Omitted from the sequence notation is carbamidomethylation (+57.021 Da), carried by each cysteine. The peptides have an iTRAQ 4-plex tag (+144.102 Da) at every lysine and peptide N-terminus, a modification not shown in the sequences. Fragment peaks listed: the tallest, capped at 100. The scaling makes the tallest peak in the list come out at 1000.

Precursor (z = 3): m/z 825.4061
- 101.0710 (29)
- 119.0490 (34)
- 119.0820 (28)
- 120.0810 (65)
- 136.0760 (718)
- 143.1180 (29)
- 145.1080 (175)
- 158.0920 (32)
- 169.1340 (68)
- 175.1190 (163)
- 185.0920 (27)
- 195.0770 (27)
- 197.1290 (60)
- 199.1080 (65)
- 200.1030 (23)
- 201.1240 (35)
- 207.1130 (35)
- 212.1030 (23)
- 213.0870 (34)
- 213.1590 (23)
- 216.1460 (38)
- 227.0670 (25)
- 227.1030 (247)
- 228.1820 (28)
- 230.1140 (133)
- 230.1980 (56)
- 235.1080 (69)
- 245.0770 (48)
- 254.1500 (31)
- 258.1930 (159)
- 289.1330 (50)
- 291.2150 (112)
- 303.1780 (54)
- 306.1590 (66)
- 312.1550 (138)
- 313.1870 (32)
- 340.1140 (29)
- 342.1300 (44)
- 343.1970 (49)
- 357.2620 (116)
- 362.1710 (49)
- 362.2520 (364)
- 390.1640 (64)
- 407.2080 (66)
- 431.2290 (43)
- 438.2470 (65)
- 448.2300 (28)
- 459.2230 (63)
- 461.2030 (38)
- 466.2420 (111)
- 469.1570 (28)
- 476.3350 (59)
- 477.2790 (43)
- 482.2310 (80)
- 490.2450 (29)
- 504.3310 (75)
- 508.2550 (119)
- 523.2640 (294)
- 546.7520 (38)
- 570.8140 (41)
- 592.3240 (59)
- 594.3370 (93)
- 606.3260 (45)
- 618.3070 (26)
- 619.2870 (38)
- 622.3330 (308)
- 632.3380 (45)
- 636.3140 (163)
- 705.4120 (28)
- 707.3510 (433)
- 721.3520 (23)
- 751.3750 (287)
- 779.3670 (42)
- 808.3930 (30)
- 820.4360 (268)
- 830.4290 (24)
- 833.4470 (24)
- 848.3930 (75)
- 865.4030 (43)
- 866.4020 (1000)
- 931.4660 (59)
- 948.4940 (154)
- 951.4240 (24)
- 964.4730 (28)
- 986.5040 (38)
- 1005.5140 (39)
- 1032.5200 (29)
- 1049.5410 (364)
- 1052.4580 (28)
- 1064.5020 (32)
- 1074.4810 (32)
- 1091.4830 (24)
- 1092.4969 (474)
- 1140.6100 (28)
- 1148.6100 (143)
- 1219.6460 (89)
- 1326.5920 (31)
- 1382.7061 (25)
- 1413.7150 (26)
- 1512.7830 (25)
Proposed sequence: ASYGVEDPEYAVTQLAQTTMR - 99%
Chemical formula: C104[13C]3H168N27[15N]O37S | Monoisotopic mass: 2473.1917 Da | Error: +1.9 ppm | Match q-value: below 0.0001 | Protein match: Stomatin-like protein 2, mitochondrial (Stoml2, Q99JB2)
What each peak is:
  175.1190 y1
  306.1590 y2
  407.2080 y3
  508.2550 y4
  636.3140 y5
  707.3510 y6
  820.4360 y7
  948.4940 y8
  1049.5410 y9
  1148.6100 y10
  1219.6460 y11
  1382.7061 y12
  216.1460 b1
  303.1780 b2
  466.2420 b3
  523.2640 b4
  622.3330 b5
  751.3750 b6
  866.4020 b7
  1092.4969 b9
  1326.5920 b11
  158.0920 y1-NH3
  289.1330 y2-NH3
  490.2450 y4-H2O
  618.3070 y5-H2O
  619.2870 y5-NH3
  931.4660 y8-NH3
  1032.5200 y9-NH3
  448.2300 b3-H2O
  848.3930 b7-H2O
  1074.4810 b9-H2O
  438.2470 a3
  594.3370 a5
  1064.5020 a9
  185.0920 DP-CO internal
  199.1080 PE-CO internal
  200.1030 AQ internal
  201.1240 VT internal
  207.1130 YA-CO internal
  212.1030 TQ-H2O internal
  213.0870 DP internal
  227.0670 ED-H2O internal
  227.1030 PE internal
  230.1140 TQ internal
  235.1080 YA internal
  245.0770 ED internal
  313.1870 QLA internal
  342.1300 EDP internal
  343.1970 TQL internal
  390.1640 PEY internal
  461.2030 PEYA internal
  101.0710 imm. Q
  136.0760 imm. Y
  145.1080 tag ion

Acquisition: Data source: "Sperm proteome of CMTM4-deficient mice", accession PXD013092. Derived from Mus musculus. Sample details: material: sperm; itraq mix: Cmtm4 knockout and wild type. Digestion: trypsin. These spectra were measured on Q Exactive.